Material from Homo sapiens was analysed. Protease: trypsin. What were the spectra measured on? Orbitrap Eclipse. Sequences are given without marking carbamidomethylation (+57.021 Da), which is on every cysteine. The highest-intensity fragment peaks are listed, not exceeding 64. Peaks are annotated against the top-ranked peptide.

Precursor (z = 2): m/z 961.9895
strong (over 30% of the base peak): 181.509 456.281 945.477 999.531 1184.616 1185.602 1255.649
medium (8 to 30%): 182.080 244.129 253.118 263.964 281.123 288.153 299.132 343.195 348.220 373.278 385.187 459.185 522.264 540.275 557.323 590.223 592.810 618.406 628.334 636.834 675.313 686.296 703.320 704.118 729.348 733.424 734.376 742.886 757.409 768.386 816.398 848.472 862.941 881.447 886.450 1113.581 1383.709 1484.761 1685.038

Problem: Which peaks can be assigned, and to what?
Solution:
y1 182.080
y2 253.118
b2 244.129
b3 343.195
b4 456.281
b5 557.323
b7 757.409
b8 886.450
b9 999.531
b10 1113.581
b11 1184.616
b11²⁺ 592.810
b12 1255.649
b12²⁺ 628.334
b13 1383.709
b14 1484.761
b14²⁺ 742.886
b14-NH3²⁺ 734.376
b17-NH3²⁺ 862.941
int(TSV) 288.153

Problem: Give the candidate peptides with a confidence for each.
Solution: DKVLTAEELNAAQTSVAY
Match confidence: 99%

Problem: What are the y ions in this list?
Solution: y1 and y2.